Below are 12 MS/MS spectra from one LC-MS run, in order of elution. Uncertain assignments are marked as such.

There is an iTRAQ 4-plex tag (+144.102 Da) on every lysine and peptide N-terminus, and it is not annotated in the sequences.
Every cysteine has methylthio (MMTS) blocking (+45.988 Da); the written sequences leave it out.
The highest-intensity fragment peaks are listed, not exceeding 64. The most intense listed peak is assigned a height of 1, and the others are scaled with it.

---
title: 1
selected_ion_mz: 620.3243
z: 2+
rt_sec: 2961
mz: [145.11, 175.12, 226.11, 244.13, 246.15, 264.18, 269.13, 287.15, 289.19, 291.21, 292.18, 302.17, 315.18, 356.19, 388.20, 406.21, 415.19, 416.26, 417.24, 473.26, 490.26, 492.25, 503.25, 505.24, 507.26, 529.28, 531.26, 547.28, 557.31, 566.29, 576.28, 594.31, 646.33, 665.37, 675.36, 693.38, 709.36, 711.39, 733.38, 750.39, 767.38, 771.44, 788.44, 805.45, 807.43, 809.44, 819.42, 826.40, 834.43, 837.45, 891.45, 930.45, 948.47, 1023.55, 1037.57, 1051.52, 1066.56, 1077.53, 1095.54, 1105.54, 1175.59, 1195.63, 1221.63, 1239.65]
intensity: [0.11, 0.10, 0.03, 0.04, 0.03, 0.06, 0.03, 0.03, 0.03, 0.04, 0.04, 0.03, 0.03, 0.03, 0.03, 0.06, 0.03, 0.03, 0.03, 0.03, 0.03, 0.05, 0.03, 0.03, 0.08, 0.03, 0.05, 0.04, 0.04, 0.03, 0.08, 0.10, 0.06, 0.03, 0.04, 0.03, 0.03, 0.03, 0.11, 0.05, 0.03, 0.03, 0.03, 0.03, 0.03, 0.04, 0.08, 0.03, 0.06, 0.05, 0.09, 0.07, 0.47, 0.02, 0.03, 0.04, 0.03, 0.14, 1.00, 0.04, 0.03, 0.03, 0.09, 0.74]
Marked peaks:
y1	175.12
y4	490.26
y5	547.28
y7	733.38
y8	834.43
y9	891.45
y10	948.47
b1	292.18
b3	406.21
b4	507.26
b5	594.31
b6	693.38
b7	750.39
y5-H2O	529.28
b5-H2O	576.28
b6-H2O	675.36
b8-H2O	819.42
a1	264.18
a6	665.37
int(SVG)	244.13
intact tag	145.11
Candidate peptides:
  FGGTSVGSVER (confidence 99%)
PTMs: only the fixed ones
Share of listed intensity explained: 35%
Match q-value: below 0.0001
Organism: Acidithiobacillus ferrooxidans
Order not fixed by the main ion series: S8-E10

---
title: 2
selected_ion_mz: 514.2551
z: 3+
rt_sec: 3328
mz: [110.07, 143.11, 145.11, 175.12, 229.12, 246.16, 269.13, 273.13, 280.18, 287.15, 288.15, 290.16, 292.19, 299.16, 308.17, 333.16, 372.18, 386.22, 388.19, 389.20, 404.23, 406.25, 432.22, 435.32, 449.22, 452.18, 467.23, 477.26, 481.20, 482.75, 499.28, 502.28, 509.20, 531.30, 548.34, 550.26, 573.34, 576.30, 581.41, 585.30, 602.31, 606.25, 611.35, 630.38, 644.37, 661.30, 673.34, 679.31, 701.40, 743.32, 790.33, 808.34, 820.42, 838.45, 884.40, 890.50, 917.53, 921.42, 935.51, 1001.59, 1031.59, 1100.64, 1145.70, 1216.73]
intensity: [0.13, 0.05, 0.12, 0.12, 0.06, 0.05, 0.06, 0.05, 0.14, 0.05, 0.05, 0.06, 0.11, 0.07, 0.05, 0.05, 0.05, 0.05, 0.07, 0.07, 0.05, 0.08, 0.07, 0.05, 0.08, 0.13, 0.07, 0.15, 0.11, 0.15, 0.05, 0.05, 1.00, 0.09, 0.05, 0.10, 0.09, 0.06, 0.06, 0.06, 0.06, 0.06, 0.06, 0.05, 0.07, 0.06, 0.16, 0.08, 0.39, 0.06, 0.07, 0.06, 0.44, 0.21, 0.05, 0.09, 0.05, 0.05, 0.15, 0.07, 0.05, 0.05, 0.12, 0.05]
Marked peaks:
y1	175.12
y4	531.30
y5	644.37
y6	701.40
y7	838.45
y8	935.51
b1	246.16
b3	452.18
b4	509.20
b5	606.25
int(HGI)	308.17
int(GPPH)	389.20
int(PPHGI)	502.28
Imm-H	110.07
intact tag	145.11
Candidate peptides:
  TCGGPPHGIQVER (confidence 99%)
PTMs: only the fixed ones
Share of listed intensity explained: 41%
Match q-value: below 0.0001
Order not fixed by the main ion series: C2-G3, Q10-E12

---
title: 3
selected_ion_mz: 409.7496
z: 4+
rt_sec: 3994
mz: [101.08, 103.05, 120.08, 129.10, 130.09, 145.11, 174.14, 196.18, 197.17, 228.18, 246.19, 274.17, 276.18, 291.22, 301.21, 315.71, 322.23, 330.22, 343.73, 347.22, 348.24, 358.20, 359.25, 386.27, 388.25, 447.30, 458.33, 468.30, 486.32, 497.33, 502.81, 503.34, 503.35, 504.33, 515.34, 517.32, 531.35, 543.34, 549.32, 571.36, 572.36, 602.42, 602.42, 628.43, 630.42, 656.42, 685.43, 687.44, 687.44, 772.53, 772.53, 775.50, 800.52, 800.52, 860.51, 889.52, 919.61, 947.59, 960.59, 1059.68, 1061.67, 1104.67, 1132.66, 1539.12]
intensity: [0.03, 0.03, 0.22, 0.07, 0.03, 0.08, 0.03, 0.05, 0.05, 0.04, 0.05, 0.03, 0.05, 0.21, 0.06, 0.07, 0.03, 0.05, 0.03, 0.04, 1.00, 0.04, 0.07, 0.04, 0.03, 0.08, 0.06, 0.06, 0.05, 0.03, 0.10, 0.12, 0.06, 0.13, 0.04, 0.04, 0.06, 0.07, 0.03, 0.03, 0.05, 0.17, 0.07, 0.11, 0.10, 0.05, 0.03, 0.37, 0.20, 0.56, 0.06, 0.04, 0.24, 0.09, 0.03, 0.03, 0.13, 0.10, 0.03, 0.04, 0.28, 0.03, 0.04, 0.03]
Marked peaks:
y1	291.22
y2	348.24
y3	447.30
y4	504.33
b3	531.35
b4	630.42
b4++	315.71
b5	687.44
b6	800.52
b7	947.59
b8++	502.81
b10	1132.66
a1	174.14
a3	503.35
a4	602.42
a6	772.53
a10	1104.67
Imm-F	120.08
Candidate peptides:
  GGKVGLFGGAGVGK (confidence 99%)
PTMs: only the fixed ones
Share of listed intensity explained: 50%
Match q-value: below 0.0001
Organism: Acidithiobacillus ferrooxidans
Order not fixed by the main ion series: G1-K3, G9-A10

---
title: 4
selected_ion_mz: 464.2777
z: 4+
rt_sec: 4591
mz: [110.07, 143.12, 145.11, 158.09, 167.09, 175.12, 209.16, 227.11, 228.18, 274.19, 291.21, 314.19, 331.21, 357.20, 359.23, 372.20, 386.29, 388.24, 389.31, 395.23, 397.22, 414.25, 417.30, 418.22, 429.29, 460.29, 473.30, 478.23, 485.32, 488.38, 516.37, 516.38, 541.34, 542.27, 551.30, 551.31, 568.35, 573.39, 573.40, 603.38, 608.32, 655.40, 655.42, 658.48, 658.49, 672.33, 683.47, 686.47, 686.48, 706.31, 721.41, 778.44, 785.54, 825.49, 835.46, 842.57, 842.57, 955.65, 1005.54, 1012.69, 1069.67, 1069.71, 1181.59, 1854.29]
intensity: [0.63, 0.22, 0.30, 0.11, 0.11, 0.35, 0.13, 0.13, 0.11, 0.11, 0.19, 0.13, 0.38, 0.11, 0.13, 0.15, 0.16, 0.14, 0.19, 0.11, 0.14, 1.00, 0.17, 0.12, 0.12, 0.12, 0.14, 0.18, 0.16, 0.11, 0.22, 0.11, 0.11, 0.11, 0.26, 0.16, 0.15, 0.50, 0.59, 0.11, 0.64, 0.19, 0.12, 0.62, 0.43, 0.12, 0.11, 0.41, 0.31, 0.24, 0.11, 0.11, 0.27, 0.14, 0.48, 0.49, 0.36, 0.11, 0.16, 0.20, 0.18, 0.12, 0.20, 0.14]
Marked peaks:
y1	175.12
y2	274.19
y3	331.21
y6	672.33
y11+++	357.20
b1	417.30
b1++	209.16
b2	516.37
b3	573.39
b4	686.48
b5	785.54
b6	842.57
b7	955.65
b8	1012.69
b9	1069.71
y1-NH3	158.09
y4-CH4SO	414.25
y5-CH4SO	551.31
y7-CH4SO	721.41
y9-CH4SO	835.46
a1	389.31
a2	488.38
a4	658.49
Imm-H	110.07
intact tag	145.11
Candidate peptides:
  KVGIVGLGGLGHM[Oxidation]GVR (confidence 99%)
PTMs: oxidation on M13
Share of listed intensity explained: 47%
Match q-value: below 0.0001
Organism: Acidithiobacillus ferrooxidans
Order not fixed by the main ion series: G11-M13

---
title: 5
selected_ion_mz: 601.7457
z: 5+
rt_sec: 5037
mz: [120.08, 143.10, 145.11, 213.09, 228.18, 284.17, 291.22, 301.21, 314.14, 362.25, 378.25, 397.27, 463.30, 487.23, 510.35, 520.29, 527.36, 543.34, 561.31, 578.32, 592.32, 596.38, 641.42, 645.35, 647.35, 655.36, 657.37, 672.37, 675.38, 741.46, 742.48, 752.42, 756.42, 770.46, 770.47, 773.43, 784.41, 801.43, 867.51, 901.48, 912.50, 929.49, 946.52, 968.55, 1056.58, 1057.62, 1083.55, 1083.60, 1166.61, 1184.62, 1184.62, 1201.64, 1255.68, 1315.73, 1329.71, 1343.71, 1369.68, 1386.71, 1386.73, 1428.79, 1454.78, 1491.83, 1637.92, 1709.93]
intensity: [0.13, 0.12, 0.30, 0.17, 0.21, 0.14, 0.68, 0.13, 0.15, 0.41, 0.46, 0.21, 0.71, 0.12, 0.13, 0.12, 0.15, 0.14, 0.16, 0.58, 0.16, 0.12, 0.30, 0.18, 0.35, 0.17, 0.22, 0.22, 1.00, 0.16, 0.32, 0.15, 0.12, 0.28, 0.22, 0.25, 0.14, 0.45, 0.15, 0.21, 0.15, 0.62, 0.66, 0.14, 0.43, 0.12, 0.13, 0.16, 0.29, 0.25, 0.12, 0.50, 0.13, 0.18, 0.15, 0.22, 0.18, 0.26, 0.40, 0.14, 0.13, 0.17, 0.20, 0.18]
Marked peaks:
y1	291.22
y2	378.25
y5	647.35
y7++	596.38
y13++	912.50
b1	301.21
b4	641.42
b5	770.46
b6	867.51
b7	968.55
b2-NH3	397.27
b3-NH3	510.35
Imm-F	120.08
Candidate peptides:
  RIINEPTAAALAFGEDKKPGDSK (confidence 90%)
PTMs: only the fixed ones
Share of listed intensity explained: 20%
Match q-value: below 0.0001
Organism: Acidithiobacillus ferrooxidans
Order not fixed by the main ion series: I2-N4, L11-D16, P19-D21

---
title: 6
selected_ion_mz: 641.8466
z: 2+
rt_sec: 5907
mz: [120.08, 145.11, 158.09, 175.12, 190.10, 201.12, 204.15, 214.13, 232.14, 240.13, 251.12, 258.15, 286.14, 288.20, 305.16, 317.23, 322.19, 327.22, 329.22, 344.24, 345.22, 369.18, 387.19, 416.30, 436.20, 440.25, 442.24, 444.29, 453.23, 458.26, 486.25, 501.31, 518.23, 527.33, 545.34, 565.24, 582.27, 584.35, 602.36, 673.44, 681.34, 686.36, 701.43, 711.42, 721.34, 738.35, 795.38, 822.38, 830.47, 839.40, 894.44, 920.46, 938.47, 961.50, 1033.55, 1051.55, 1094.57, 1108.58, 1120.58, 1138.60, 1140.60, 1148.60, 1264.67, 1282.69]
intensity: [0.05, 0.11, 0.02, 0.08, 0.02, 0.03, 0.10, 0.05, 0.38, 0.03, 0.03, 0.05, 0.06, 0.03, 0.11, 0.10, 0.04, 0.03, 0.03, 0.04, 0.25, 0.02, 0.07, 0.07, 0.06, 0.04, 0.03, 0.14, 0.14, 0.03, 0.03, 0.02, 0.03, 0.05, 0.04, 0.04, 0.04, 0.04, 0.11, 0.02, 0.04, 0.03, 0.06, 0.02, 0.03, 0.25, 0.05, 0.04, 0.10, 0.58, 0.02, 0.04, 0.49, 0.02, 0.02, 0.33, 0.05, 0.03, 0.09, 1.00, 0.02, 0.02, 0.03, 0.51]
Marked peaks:
y1	175.12
y2	322.19
y3	453.23
y4	582.27
y5	681.34
y6	738.35
y7	839.40
y8	938.47
y9	1051.55
b1	232.14
b2	345.22
b3	444.29
b4	545.34
b5	602.36
b6	701.43
b7	830.47
b8	961.50
b9	1108.58
y1-NH3	158.09
y2-NH3	305.16
y3-NH3	436.20
y4-NH3	565.24
y6-NH3	721.34
y7-NH3	822.38
y8-H2O	920.46
y9-H2O	1033.55
b2-H2O	327.22
b4-H2O	527.33
b5-H2O	584.35
a1	204.15
a2	317.23
a3	416.30
precursor	1282.69
int(VT)	201.12
int(VTG-H2O)	240.13
int(VTG)	258.15
int(GVE)	286.14
int(TGVE)	387.19
Imm-F	120.08
intact tag	145.11
Candidate peptides:
  SIVTGVEMFR (confidence 99%)
PTMs: only the fixed ones
Share of listed intensity explained: 73%
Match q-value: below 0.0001
Organism: Acidithiobacillus ferrooxidans
Order not fixed by the main ion series: none

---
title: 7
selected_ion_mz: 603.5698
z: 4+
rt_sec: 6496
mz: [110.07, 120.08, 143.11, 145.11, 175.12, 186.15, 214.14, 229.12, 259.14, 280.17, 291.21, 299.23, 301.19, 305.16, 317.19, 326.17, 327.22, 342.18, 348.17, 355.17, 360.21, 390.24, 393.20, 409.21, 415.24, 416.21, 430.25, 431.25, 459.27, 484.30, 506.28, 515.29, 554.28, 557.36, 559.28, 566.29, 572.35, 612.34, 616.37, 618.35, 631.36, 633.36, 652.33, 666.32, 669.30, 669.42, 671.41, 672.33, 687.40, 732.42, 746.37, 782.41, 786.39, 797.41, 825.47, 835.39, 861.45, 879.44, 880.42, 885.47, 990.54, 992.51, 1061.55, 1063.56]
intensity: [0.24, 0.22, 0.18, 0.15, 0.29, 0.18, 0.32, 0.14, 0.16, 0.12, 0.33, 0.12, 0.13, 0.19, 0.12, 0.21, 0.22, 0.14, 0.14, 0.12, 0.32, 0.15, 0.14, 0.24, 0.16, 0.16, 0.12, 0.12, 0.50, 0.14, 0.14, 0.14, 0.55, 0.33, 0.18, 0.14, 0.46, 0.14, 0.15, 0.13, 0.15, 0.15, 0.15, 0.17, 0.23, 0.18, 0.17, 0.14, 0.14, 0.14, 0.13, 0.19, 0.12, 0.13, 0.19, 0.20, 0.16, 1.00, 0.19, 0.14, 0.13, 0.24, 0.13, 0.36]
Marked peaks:
y1	175.12
y5	666.32
b2	360.21
b3	459.27
b4	572.35
b5	671.41
b8	990.54
y13-NH3++	746.37
Imm-F	120.08
intact tag	145.11
Candidate peptides:
  NTVIVMTSNLGSDRIQEFSR (confidence 90%)
PTMs: only the fixed ones
Share of listed intensity explained: 19%
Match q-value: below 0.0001
Organism: Acidithiobacillus ferrooxidans
Order not fixed by the main ion series: N1-T2, M6-S8, N9-I15, Q16-S19

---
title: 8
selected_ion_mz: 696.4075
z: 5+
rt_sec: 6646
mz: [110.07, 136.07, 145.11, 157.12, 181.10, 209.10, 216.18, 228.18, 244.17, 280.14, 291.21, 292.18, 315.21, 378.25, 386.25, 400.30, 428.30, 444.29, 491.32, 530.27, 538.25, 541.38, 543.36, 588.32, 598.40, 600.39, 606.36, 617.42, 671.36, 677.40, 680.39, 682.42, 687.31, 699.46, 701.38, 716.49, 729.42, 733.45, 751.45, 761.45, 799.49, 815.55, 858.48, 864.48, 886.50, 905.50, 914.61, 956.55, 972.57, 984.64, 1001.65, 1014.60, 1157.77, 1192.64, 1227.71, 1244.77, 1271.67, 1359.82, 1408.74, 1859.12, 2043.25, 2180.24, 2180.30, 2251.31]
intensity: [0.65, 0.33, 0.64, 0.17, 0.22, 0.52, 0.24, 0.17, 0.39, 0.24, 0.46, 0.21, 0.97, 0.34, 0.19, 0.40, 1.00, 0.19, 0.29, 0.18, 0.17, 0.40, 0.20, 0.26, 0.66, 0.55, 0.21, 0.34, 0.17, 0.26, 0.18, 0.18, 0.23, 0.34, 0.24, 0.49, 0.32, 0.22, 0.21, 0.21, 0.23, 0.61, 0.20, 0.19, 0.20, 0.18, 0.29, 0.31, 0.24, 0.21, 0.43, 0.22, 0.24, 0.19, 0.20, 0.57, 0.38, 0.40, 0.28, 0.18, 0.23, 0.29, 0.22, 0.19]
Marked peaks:
y1	291.21
y4	617.42
y5	716.49
y6	815.55
y7	914.61
y8	1001.65
y10	1157.77
y11	1244.77
y12	1359.82
y15	1859.12
y17	2043.25
y18	2180.30
y19	2251.31
y22+++	858.48
b1	244.17
b2	315.21
b3	428.30
b4	541.38
b5	598.40
b6	761.45
b8	905.50
y3-NH3	543.36
y4-NH3	600.39
y5-NH3	699.46
y8-NH3	984.64
a1	216.18
a3	400.30
int(HA)	209.10
Imm-H	110.07
Imm-Y	136.07
intact tag	145.11
Candidate peptides:
  VAIIGYGSQGHAHALNLKDSGVSVVVGLRK (confidence 99%)
PTMs: only the fixed ones
Share of listed intensity explained: 63%
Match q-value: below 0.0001
Organism: Acidithiobacillus ferrooxidans
Order not fixed by the main ion series: G7-S8, Q9-H11, A14-L15, N16-K18, G21-V22, G27-R29

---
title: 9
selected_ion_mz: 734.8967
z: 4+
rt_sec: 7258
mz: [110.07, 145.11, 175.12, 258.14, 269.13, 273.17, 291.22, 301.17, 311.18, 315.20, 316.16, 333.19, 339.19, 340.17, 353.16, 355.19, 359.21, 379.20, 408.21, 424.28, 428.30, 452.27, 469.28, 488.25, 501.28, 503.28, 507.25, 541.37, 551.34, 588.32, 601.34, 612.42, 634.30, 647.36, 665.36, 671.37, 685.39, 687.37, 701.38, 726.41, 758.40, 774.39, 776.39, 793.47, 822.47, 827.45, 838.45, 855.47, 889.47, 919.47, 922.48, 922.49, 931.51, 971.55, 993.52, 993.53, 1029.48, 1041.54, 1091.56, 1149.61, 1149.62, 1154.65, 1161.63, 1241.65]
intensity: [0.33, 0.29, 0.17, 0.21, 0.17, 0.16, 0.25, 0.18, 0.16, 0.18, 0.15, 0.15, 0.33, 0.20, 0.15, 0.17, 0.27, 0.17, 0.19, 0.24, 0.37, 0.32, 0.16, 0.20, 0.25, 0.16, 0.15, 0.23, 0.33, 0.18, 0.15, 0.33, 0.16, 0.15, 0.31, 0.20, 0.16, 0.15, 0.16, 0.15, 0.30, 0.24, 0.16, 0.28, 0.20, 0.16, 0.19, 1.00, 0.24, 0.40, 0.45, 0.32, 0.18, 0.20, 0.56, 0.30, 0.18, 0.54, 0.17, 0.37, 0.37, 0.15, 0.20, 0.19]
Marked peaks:
y8	919.47
b2	339.19
b3	452.27
b4	551.34
b5++	333.19
b8	922.49
b9	993.52
b11	1149.61
y8-CH4SO	855.47
y12-CH4SO	1241.65
b5-H2O	647.36
a3	424.28
Imm-H	110.07
intact tag	145.11
Candidate peptides:
  GHLVNAGEAVGVIAAQSIGEPGTQLTM[Oxidation]R (confidence 90%)
PTMs: oxidation on M27
Share of listed intensity explained: 32%
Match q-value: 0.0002
Organism: Acidithiobacillus ferrooxidans
Order not fixed by the main ion series: G1-H2, A6-E8, V10-G11, V12-E20, P21-R28

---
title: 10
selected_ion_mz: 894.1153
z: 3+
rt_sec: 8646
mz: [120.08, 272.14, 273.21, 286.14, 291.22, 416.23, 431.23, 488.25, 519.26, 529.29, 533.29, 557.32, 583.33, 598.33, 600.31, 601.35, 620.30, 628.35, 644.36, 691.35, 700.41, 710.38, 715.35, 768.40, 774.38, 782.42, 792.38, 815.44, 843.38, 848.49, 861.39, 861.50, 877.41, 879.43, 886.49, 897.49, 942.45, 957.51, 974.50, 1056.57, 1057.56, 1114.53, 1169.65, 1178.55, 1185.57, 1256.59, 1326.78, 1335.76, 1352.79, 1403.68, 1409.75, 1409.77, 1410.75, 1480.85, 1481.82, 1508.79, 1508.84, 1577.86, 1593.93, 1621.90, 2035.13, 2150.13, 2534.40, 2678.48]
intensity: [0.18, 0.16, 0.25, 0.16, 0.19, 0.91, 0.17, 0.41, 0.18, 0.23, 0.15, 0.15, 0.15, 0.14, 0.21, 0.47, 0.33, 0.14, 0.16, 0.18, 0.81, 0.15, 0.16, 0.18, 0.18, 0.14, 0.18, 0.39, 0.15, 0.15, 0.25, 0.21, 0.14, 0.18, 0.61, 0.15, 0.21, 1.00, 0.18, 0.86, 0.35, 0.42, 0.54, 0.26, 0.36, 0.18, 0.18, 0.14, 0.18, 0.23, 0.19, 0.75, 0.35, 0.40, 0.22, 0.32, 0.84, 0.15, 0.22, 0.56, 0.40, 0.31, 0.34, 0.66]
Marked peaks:
y4	600.31
y5	715.35
y6	843.38
y9	1114.53
y10	1185.57
y11	1256.59
y12	1403.68
b11	1178.55
y11-NH3++	620.30
b8-H2O	861.39
Imm-F	120.08
Candidate peptides:
  DGMATATSIEGVFAAGDVQDYVYR (confidence 90%)
PTMs: only the fixed ones
Share of listed intensity explained: 14%
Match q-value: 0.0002
Organism: Acidithiobacillus ferrooxidans
Order not fixed by the main ion series: D1-G11, G16-V18, Y21-R24

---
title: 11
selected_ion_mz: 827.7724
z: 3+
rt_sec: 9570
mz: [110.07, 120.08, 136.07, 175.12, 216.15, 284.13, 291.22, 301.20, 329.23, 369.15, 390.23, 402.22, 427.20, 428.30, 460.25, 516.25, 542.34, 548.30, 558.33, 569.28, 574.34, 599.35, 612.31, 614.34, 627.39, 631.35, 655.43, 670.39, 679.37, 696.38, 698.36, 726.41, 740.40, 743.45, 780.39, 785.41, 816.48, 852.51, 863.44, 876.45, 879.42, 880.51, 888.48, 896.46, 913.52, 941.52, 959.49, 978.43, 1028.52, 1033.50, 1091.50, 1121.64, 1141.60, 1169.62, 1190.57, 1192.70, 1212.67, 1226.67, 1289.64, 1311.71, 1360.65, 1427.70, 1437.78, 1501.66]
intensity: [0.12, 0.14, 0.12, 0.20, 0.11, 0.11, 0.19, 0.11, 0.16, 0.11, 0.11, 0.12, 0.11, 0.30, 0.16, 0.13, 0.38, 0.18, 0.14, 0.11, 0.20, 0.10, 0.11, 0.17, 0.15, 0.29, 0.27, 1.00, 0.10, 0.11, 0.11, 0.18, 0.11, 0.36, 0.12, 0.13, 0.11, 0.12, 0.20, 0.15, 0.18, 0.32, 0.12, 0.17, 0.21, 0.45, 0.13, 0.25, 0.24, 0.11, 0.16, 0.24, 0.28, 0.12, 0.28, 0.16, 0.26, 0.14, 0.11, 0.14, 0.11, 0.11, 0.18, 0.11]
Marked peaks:
y1	175.12
y4	548.30
y8	978.43
y9	1091.50
y10	1190.57
y11	1289.64
b5	743.45
b6	880.51
b8	1121.64
b9	1192.70
y3-NH3	402.22
a6	852.51
Imm-H	110.07
Candidate peptides:
  TLRLDHLQAVVLDEADEMLR (confidence 90%)
PTMs: only the fixed ones
Share of listed intensity explained: 22%
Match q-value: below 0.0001
Organism: Acidithiobacillus ferrooxidans
Order not fixed by the main ion series: T1-D5, L7-Q8, D13-D16, E17-L19
Likely also present: ALVGGIGDGGIDGIIDQDPLGLDR (3+), giving b2 329.23, b3 428.30, y4 460.25, b5 542.34, b6 655.43, y6 670.39, b12 1169.62

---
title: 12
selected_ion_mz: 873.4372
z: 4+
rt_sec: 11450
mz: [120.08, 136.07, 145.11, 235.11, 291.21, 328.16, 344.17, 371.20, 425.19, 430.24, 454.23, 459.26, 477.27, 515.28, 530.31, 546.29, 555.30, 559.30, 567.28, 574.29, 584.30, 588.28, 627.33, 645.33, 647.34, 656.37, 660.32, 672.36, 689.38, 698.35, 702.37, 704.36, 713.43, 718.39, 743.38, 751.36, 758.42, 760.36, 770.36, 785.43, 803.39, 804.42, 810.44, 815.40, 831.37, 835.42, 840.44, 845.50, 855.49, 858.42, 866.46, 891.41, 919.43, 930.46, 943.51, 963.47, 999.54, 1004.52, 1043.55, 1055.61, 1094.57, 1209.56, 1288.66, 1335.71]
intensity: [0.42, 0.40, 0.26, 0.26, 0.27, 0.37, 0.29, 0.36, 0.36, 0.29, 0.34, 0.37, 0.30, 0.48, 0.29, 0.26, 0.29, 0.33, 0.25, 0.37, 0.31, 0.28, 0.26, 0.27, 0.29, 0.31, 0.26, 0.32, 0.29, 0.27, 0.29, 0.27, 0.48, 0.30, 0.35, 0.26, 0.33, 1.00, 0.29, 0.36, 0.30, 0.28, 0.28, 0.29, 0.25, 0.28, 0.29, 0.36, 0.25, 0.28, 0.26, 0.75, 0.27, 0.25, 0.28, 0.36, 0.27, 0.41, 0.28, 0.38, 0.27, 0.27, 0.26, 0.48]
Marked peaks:
y7	845.50
y9++	546.29
y11	1335.71
b5	645.33
b6	760.36
y8-NH3	943.51
b5-H2O	627.33
Imm-F	120.08
Candidate peptides:
  GINESDM[Oxidation]ILLPDPDSAVLDPFMDETTLLLR (confidence 55%)
  GINESDMILLPDPDSAVLDPFM[Oxidation]DETTLLLR (confidence 5%)
  something unlisted (confidence 40%)
Positional isomers that this scan does not fully resolve.

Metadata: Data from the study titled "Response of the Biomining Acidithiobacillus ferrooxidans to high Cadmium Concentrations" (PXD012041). Sample origin: Acidithiobacillus ferrooxidans ATCC 53993. Sample conditions: strain: ATCC 53993; material: cells; itraq mix: control (114), adapted to 100 mM CdSO4 (115), 60 min shock in 75 mM CdSO4 (116). The digesting enzyme was trypsin. The mass spectrometer was TripleTOF 5600.